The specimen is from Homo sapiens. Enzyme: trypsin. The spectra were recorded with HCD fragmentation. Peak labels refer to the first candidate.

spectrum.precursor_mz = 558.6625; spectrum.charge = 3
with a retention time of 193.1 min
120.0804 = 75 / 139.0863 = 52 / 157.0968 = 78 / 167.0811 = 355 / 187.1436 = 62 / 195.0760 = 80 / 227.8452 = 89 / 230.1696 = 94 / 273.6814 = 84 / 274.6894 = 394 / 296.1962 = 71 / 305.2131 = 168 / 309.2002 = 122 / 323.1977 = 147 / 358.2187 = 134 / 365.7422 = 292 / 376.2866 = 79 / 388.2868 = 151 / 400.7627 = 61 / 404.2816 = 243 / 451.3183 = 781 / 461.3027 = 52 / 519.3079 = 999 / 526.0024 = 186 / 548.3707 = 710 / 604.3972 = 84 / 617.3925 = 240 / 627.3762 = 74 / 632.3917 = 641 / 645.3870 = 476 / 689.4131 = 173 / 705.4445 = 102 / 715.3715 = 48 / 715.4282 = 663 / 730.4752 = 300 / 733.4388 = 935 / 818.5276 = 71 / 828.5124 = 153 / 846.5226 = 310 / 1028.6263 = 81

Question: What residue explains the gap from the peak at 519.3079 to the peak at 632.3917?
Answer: Gap 113.0838: leucine or isoleucine (L/I), residue mass 113.0841.

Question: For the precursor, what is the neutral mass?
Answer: The calculation (m/z − 1.00728) × 3 returns 1672.966 Da.

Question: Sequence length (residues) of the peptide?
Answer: The peptide is 9 residues long.

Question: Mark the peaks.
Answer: 274.6894 y2(2+) | 305.2131 intact tag | 309.2002 y3-98(2+) | 365.7422 y4-98(2+) | 376.2866 a1 | 404.2816 b1 | 451.3183 y1 | 519.3079 b2 | 526.0024 precursor-98(3+) | 548.3707 y2 | 604.3972 a3 | 617.3925 y3-98 | 632.3917 b3 | 705.4445 a4 | 715.3715 y3 | 715.4282 b4-18 | 730.4752 y4-98 | 733.4388 b4 | 818.5276 a5 | 828.5124 b5-18 | 846.5226 b5 | 1028.6263 b7-98

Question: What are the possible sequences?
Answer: (tmtpro)-VDLTLLS(ph)PK(tmtpro) - 99%